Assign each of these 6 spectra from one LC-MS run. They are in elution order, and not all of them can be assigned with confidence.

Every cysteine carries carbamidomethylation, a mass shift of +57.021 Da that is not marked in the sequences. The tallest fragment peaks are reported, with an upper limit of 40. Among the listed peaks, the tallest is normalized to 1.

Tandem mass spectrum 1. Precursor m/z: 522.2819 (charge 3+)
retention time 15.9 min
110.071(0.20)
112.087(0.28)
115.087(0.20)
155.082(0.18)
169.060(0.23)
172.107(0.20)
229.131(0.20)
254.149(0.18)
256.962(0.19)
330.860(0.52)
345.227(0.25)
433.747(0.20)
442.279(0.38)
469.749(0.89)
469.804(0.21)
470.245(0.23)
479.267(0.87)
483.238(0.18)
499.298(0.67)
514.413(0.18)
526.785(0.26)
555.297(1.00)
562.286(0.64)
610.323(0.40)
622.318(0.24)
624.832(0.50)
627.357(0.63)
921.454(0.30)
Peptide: EGIRGPRGDQGPVGR[Methyl]
Assignment confidence: 0.85
Peak identities:
110.071(0.20) ?
112.087(0.28) imm(R-NH3)
115.087(0.20) ?
155.082(0.18) int GP
169.060(0.23) b2-H2O
172.107(0.20) y1-NH3
229.131(0.20) y2-NH3
254.149(0.18) int GPV
256.962(0.19) ?
330.860(0.52) ?
345.227(0.25) y3
433.747(0.20) ?
442.279(0.38) y4
469.749(0.89) b9^2
469.804(0.21) ?
470.245(0.23) ?
479.267(0.87) y14^3
483.238(0.18) ?
499.298(0.67) y5
514.413(0.18) ?
526.785(0.26) y10^2
555.297(1.00) y11^2
562.286(0.64) b11^2
610.323(0.40) b6
622.318(0.24) ?
624.832(0.50) y12-NH3^2
627.357(0.63) y6
921.454(0.30) b9-NH3

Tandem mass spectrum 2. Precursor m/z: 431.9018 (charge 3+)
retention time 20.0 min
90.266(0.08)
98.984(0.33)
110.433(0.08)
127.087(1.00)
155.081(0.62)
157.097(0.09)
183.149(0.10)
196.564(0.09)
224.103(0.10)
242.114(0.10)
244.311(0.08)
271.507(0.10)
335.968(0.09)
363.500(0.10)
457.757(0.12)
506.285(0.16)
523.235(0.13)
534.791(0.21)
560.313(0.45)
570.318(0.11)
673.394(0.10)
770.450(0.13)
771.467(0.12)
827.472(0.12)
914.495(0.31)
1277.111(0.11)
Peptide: not identified

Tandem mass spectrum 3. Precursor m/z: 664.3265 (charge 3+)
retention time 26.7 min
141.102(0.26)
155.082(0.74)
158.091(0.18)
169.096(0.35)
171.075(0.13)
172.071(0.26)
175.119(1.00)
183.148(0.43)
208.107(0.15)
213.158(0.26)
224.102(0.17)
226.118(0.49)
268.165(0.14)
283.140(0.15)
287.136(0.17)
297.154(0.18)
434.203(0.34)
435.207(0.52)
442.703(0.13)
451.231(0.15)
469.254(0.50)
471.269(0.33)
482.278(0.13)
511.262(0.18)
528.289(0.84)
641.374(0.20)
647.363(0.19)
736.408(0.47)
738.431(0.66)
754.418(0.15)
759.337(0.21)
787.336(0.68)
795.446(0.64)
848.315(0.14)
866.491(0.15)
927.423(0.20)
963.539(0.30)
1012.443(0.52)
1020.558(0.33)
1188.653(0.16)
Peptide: NGDRGETGP[Oxidation]AGPAGPIGPAGAR
Assignment confidence: 0.50
Close rivals: NGDRGETGPAGP[Oxidation]AGPIGPAGAR (0.20)
Too few site-determining ions to place the modification firmly.
Peak identities, taking the likeliest candidate:
141.102(0.26) int PA-CO
155.082(0.74) int GP
158.091(0.18) y1-NH3
169.096(0.35) int PA
171.075(0.13) int GP[Oxidation]
172.071(0.26) b2
175.119(1.00) y1
183.148(0.43) ?
208.107(0.15) ?
213.158(0.26) ?
224.102(0.17) ?
226.118(0.49) int AGP
268.165(0.14) int GPI
283.140(0.15) int GPAG
287.136(0.17) ?
297.154(0.18) int AGPA
434.203(0.34) ?
435.207(0.52) ?
442.703(0.13) ?
451.231(0.15) ?
469.254(0.50) ?
471.269(0.33) y5
482.278(0.13) y11^2
511.262(0.18) y6-NH3
528.289(0.84) y6
641.374(0.20) y7
647.363(0.19) ?
736.408(0.47) ?
738.431(0.66) y8
754.418(0.15) ?
759.337(0.21) a8
787.336(0.68) b8
795.446(0.64) y9
848.315(0.14) ?
866.491(0.15) y10
927.423(0.20) ?
963.539(0.30) y11
1012.443(0.52) ?
1020.558(0.33) y12
1188.653(0.16) ?

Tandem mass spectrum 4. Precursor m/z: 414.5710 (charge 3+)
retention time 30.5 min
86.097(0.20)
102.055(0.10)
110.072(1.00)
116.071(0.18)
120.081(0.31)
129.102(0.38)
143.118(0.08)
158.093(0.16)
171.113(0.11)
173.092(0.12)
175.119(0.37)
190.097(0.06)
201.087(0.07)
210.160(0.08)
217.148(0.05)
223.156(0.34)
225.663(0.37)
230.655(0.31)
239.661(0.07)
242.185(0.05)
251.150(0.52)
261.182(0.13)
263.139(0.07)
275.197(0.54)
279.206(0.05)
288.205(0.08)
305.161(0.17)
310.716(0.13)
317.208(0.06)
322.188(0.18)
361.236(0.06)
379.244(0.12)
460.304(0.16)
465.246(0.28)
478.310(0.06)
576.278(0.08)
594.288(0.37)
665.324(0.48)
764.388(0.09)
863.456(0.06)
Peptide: HLKVVAEE[Methyl]FR
Assignment confidence: 0.90
Peak identities:
86.097(0.20) imm(L/I)
102.055(0.10) imm(E)
110.072(1.00) imm(H)
116.071(0.18) ?
120.081(0.31) imm(F)
129.102(0.38) ?
143.118(0.08) int VA-CO
158.093(0.16) y1-NH3
171.113(0.11) int VA
173.092(0.12) int AE-CO
175.119(0.37) y1
190.097(0.06) ?
201.087(0.07) int AE
210.160(0.08) ?
217.148(0.05) ?
223.156(0.34) a2
225.663(0.37) ?
230.655(0.31) b4-H2O^2
239.661(0.07) b4^2
242.185(0.05) int LK
251.150(0.52) b2
261.182(0.13) ?
263.139(0.07) ?
275.197(0.54) ?
279.206(0.05) ?
288.205(0.08) ?
305.161(0.17) y2-NH3
310.716(0.13) ?
317.208(0.06) ?
322.188(0.18) y2
361.236(0.06) b3-H2O
379.244(0.12) b3
460.304(0.16) b4-H2O
465.246(0.28) y3
478.310(0.06) b4
576.278(0.08) y4-H2O
594.288(0.37) y4
665.324(0.48) y5
764.388(0.09) y6
863.456(0.06) y7

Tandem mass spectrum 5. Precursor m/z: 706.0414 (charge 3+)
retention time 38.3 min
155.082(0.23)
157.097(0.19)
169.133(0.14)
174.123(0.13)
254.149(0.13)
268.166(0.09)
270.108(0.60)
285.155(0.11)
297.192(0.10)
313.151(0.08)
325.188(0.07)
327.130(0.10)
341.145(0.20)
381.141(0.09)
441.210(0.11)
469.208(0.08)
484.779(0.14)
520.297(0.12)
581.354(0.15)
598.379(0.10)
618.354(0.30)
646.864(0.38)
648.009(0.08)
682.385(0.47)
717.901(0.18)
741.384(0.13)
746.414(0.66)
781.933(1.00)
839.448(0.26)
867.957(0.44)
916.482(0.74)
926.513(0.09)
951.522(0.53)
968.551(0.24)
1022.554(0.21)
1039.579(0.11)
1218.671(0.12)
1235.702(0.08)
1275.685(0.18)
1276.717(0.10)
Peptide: VGQPGDAGAAGPVAPLCPGR[Methyl]VR
Assignment confidence: 0.75
Close rivals: VGQPGDAGAAGPVAPLCPGRVR[Methyl] (0.05)
Too few site-determining ions to place the modification firmly.
Peak identities, taking the likeliest candidate:
155.082(0.23) int PG
157.097(0.19) b2
169.133(0.14) ?
174.123(0.13) ?
254.149(0.13) int GPV
268.166(0.09) int PVA
270.108(0.60) int PGD
285.155(0.11) b3
297.192(0.10) ?
313.151(0.08) ?
325.188(0.07) int AGPV
327.130(0.10) ?
341.145(0.20) int PGDA
381.141(0.09) ?
441.210(0.11) ?
469.208(0.08) ?
484.779(0.14) y8^2
520.297(0.12) y9^2
581.354(0.15) y5-NH3
598.379(0.10) y5
618.354(0.30) y11^2
646.864(0.38) y12^2
648.009(0.08) ?
682.385(0.47) y13^2
717.901(0.18) y14^2
741.384(0.13) y6-NH3
746.414(0.66) y15^2
781.933(1.00) y16^2
839.448(0.26) y17^2
867.957(0.44) y18^2
916.482(0.74) y19^2
926.513(0.09) ?
951.522(0.53) y8-NH3
968.551(0.24) y8
1022.554(0.21) y9-NH3
1039.579(0.11) y9
1218.671(0.12) y11-NH3
1235.702(0.08) y11
1275.685(0.18) ?
1276.717(0.10) ?

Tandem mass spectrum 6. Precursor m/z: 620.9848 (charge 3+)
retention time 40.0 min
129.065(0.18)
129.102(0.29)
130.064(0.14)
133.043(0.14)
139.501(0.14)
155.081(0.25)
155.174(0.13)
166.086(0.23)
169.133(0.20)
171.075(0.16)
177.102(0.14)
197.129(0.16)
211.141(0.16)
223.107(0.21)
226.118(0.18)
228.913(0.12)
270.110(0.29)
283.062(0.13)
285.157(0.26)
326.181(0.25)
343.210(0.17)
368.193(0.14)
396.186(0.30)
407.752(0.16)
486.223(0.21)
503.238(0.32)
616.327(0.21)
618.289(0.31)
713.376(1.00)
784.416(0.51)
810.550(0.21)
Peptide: VGQPGDAGAAGPVAPLCPGR[Methyl]
Assignment confidence: 0.40
Peak identities:
129.065(0.18) int AG
129.102(0.29) a2
130.064(0.14) ?
133.043(0.14) imm(C(cam))
139.501(0.14) ?
155.081(0.25) int PG
155.174(0.13) ?
166.086(0.23) ?
169.133(0.20) int PV-CO
171.075(0.16) ?
177.102(0.14) ?
197.129(0.16) int PV
211.141(0.16) ?
223.107(0.21) ?
226.118(0.18) int QP
228.913(0.12) ?
270.110(0.29) int PGD
283.062(0.13) ?
285.157(0.26) b3
326.181(0.25) y3-NH3
343.210(0.17) y3
368.193(0.14) ?
396.186(0.30) ?
407.752(0.16) ?
486.223(0.21) ?
503.238(0.32) y4
616.327(0.21) y5
618.289(0.31) ?
713.376(1.00) y6
784.416(0.51) y7
810.550(0.21) ?

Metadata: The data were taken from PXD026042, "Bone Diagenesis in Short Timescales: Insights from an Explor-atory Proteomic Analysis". The sample comes from Rattus rattus. Experimental condition: material: limb bone; extract: acid-insoluble guanidine hydrochloride extract. Digestion protease: trypsin. The peptides were measured on Q Exactive HF.